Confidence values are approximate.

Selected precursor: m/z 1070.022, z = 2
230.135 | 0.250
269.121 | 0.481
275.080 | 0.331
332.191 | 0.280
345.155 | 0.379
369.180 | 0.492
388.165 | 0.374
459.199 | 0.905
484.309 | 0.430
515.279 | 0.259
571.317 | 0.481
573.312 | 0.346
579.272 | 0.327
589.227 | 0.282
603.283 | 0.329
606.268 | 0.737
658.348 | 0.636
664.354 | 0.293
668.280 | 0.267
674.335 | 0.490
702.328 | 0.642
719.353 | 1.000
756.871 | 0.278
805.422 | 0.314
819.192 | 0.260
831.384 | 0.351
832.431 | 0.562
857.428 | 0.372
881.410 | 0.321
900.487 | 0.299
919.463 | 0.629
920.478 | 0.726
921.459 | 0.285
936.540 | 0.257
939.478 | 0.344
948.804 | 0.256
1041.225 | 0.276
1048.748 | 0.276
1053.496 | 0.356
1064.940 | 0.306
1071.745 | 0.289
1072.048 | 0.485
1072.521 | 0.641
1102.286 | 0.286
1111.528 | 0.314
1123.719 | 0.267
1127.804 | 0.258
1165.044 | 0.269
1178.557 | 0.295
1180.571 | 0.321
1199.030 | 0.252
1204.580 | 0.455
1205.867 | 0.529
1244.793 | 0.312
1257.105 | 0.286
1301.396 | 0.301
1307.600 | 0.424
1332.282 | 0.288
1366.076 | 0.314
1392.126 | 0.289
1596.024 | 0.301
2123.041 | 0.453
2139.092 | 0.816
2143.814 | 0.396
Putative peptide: NC[Carbamidomethyl]LAFLIEC[Carbamidomethyl]VNFSPADIR - high
Modified residues: carbamidomethylation on C2 and carbamidomethylation on C9; Formula: C94H147N25O28S2; Calculated monoisotopic mass: 2138.0289 Da; Backbone bonds with an ion: 11 of 17
Peak assignments: 275.080 b2 | 345.155 int C[Carbamidomethyl]LA | 388.165 b3 | 459.199 b4 | 571.317 y5 | 606.268 b5 | 658.348 y6 | 702.328 b6-NH3 | 719.353 b6 | 805.422 y7 | 832.431 b7 | 919.463 y8 | 1178.557 y10 | 1307.600 y11

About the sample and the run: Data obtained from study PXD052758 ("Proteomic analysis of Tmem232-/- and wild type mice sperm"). The biological material was derived from Mus musculus. Sample conditions: material: sperm from caudal epididymis; time: 8 weeks old; multiplexed genotypes: Tmem232 knockout and wild type. Cleavage enzyme: trypsin. Analysis was carried out on timsTOF Pro. Multiply charged fragments may be listed at their singly charged m/z, since the data were charge-deconvoluted.